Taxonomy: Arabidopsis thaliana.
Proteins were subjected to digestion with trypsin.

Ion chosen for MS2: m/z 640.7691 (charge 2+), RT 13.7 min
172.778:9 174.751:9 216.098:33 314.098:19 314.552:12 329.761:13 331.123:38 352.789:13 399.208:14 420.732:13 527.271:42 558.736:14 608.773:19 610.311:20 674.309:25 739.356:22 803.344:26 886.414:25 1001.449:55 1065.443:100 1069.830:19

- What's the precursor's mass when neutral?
  1279.524 Da. Working: subtract the proton mass 1.00728 from the m/z, then multiply by 2.

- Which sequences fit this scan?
  SQDFEM(ox)AGSHR
Match probability: 0.99

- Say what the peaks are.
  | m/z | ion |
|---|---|
| 216.098 | b_2 |
| 314.098 | b_3-NH3 |
| 331.123 | b_3 |
| 399.208 | y_3 |
| 527.271 | y_5 |
| 608.773 | precursor-CH4SO²⁺ |
| 610.311 | y_6-CH4SO |
| 674.309 | y_6 |
| 803.344 | y_7 |
| 886.414 | y_8-CH4SO |
| 1001.449 | y_9-CH4SO |
| 1065.443 | y_9 |

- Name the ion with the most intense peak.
  The signal at m/z 1065.443 is annotated y_9: the last 9 residues (DFEMAGSHR), charge 1+.